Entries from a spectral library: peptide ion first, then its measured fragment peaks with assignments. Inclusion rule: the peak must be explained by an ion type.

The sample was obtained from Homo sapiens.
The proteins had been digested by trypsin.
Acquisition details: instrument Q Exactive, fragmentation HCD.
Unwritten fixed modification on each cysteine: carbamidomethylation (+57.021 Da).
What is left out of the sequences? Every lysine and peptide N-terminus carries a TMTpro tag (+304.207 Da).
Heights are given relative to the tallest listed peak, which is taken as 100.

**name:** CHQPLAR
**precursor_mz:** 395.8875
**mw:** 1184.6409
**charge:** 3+
Peak m/z     Abund (%)    Annotation
721.414      2            y6+
602.304      10           b2+
584.351      5            y5+
574.309      10           a2+
567.322      7            y5-NH3+
465.245      36           b1+
456.293      50           y4+
439.266      7            y4-NH3+
438.284      3            y4-H2O+
437.251      13           a1+
365.685      3            b3++
359.239      7            y3+
342.214      3            y3-NH3+
305.214      16           whole tag
301.656      4            b2++
282.181      4            int PLA
266.124      4            int HQ
246.156      6            y2+
229.129      8            y2-NH3+
228.649      3            y4++
211.144      11           int PL
183.149      15           int PL-CO
175.119      35           y1+
158.092      8            y1-NH3+
112.087      6            imm(R-NH3)
110.072      100          imm(H)
101.071      18           imm(Q)
Confidence: confident, 99%

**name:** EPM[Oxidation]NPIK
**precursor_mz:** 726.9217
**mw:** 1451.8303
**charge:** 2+
Peak m/z     Abund (%)    Annotation
1019.589     10           y6+
955.589      38           y6-CH4SO+
938.521      6            b6-CH4SO+
858.540      3            y5-CH4SO+
825.446      3            b5-CH4SO+
792.387      7            b4+
775.499      17           y4+
758.473      3            y4-NH3+
694.923      23           precursor-CH4SO++
678.344      3            b3+
661.456      73           y3+
614.347      7            b3-CH4SO+
564.404      9            y2+
531.310      5            b2+
451.320      56           y1+
434.257      100          b1+
406.262      32           a1+
359.138      8            int PM[Oxidation]N
305.214      22           whole tag
245.095      11           int PM[Oxidation]
Confidence: confident, 99%

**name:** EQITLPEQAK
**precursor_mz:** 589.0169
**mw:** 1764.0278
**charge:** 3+
Peak m/z     Abund (%)    Annotation
889.535      9            b5+
876.511      24           y5+
871.520      9            b5-H2O+
779.459      11           y4+
776.447      41           b4+
761.447      7            y4-H2O+
758.437      48           b4-H2O+
675.400      44           b3+
650.416      25           y3+
647.404      15           a3+
633.389      18           y3-NH3+
562.316      100          b2+
534.321      11           a2+
522.357      58           y2+
451.320      96           y1+
438.760      6            y5++
434.257      50           b1+
433.309      13           y1-H2O+
406.262      25           a1+
355.161      23           int PEQ
305.214      42           whole tag
227.103      42           int PE
211.144      9            int LP
199.108      44           int PE-CO
183.149      25           int LP-CO
102.055      8            imm(E)
101.071      19           imm(Q)
Confidence: confident, 99%